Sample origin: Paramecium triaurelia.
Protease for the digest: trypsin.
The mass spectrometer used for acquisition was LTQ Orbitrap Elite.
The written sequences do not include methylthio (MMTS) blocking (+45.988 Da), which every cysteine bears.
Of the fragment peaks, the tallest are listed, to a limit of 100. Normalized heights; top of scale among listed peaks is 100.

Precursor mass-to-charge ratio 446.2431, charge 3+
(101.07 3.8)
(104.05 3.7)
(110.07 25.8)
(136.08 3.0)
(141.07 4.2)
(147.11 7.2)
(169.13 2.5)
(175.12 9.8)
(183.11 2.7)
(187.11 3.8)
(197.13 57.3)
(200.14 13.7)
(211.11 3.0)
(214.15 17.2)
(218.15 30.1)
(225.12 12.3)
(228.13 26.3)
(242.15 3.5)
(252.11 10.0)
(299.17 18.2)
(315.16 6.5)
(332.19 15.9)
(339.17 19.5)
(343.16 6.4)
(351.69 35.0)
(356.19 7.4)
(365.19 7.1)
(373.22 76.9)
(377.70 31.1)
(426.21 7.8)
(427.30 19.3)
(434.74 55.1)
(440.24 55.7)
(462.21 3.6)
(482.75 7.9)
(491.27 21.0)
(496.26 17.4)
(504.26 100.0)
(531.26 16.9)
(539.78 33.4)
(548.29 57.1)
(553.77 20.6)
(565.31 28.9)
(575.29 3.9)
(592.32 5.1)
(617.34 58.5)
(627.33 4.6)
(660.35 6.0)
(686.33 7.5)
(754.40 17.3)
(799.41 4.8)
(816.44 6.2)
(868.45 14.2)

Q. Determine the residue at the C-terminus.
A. That is arginine (R).

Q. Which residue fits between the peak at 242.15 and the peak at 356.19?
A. Subtraction gives 114.04, which matches the residue mass of asparagine (N) (114.04).

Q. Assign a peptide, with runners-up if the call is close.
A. QLNLNHIMPTR (secure)

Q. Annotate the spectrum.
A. {"175.12": "y1", "373.22": "y3", "187.11": "y3^2", "504.26": "y4", "617.34": "y5", "754.40": "y6", "377.70": "y6^2", "868.45": "y7", "491.27": "y8^2", "548.29": "y9^2", "242.15": "b2", "356.19": "b3", "482.75": "b8^2", "426.21": "y7-NH3^2", "539.78": "y9-NH3^2", "225.12": "b2-NH3", "339.17": "b3-NH3", "565.31": "b5-H2O", "351.69": "b6-H2O^2", "816.44": "b7-NH3", "101.07": "a1", "214.15": "a2", "440.24": "prec-H2O^3", "200.14": "internal-LN-CO", "228.13": "internal-LN", "252.11": "internal-NH", "365.19": "internal-LNH", "104.05": "M immonium", "110.07": "H immonium"}

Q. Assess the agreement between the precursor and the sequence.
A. Calculated m/z: 446.2433; error: -0.5 ppm.